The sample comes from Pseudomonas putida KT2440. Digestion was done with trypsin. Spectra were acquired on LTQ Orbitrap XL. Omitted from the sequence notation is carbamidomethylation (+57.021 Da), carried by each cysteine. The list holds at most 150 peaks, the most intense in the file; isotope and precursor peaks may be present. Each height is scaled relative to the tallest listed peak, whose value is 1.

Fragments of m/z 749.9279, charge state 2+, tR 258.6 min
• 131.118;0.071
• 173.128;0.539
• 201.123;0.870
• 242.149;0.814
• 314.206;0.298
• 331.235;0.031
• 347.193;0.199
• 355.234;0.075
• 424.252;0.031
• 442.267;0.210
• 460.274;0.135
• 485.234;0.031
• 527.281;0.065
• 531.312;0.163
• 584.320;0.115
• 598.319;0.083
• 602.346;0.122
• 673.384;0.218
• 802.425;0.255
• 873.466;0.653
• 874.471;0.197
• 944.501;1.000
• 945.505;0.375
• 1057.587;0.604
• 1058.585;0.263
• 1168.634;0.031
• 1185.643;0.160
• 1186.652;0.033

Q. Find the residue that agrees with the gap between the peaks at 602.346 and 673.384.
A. The spacing of 71.038 matches alanine (A), whose residue mass is 71.037.

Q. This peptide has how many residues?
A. Its length is 15 residues.

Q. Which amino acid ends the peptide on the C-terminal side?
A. Lysine, written K.

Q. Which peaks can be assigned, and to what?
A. y3 = 347.193, y4 = 460.274, y5 = 531.312, y6 = 602.346, y7 = 673.384, y8 = 802.425, y9 = 873.466, y10 = 944.501, y11 = 1057.587, y12 = 1185.643, b2 = 201.123, b3 = 314.206, b4 = 442.267, y12-H2O^2 = 584.320, b4-H2O = 424.252, a2 = 173.128, LQ internal = 242.149, LLQ internal = 355.234, y9 isotope = 874.471, y10 isotope = 945.505, y11 isotope = 1058.585, y12 isotope = 1186.652

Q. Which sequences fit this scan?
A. SLLQLAAEAAALAEK
How sure: 0.99

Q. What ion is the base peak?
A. The peak at m/z 944.501 is assigned to y10, which represents the last 10 residues (AAEAAALAEK), charge 1+.

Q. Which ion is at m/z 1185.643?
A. m/z 1185.643 is labelled y12, which refers to the last 12 residues (QLAAEAAALAEK), charge 1+.

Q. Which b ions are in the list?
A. b2, b3 and b4.